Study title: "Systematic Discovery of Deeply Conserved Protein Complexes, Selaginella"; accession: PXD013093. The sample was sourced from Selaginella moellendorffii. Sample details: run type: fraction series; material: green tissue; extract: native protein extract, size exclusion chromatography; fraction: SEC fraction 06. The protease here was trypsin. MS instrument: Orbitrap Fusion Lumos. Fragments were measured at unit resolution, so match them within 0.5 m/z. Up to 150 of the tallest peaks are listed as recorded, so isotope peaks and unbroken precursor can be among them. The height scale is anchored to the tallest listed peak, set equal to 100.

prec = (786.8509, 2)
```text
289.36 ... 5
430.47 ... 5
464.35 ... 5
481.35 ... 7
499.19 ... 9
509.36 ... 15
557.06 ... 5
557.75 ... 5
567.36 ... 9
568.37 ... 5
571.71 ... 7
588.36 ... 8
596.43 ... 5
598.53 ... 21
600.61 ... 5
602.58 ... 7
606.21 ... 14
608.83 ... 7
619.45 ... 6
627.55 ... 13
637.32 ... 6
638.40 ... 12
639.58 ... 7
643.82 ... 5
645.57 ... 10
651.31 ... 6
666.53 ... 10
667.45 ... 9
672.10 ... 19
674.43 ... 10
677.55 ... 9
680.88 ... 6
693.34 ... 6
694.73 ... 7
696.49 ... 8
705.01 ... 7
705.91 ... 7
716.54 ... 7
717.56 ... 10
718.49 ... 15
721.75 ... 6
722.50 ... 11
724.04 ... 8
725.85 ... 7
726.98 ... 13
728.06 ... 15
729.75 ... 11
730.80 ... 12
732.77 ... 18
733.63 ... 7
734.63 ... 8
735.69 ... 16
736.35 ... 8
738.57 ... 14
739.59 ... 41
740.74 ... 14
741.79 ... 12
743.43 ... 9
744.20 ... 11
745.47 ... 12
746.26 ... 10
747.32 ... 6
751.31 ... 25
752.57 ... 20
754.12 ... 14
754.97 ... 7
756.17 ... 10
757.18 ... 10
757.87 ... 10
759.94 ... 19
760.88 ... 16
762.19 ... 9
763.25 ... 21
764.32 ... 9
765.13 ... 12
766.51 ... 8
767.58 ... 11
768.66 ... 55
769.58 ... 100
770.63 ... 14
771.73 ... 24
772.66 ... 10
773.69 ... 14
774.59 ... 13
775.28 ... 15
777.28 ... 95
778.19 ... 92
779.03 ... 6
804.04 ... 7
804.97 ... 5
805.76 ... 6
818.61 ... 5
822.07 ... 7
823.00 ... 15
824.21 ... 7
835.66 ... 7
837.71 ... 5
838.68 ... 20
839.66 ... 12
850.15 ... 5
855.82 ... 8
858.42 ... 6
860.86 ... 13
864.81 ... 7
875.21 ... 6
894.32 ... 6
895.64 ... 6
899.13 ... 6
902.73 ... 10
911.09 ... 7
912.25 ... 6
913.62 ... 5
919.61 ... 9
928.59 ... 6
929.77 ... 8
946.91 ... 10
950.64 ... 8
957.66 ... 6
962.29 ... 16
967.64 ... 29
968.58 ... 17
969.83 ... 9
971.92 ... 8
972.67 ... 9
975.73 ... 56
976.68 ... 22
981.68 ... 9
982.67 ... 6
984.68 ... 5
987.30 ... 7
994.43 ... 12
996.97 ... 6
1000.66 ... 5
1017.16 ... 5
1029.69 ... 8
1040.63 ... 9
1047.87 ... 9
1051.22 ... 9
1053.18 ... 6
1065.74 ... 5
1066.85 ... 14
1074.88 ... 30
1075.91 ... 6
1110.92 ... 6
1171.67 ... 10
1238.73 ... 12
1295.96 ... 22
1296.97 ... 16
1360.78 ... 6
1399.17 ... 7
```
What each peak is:
289.36 → y3
509.36 → y5
638.40 → y6
717.56 → b7-H2O
718.49 → b7-NH3
722.50 → y7-NH3
739.59 → y7
740.74 → y7 isotope
838.68 → y8
839.66 → y8 isotope
950.64 → y9-NH3
967.64 → y9
968.58 → y9 isotope
1066.85 → y10
1238.73 → y12
Best match: NYGGDVEVTEGYGGR (99%)
Elemental formula: C66H97N19O26
Monoisotopic mass: 1571.6852 Da
Mass error: +1.3 ppm
Matched intensity: 13%
Protein: Uncharacterized protein (SELMODRAFT_446260, D8SPX1)
Location: 364-378
Species: Selaginella moellendorffii
Precursor neutral mass: 1571.687 Da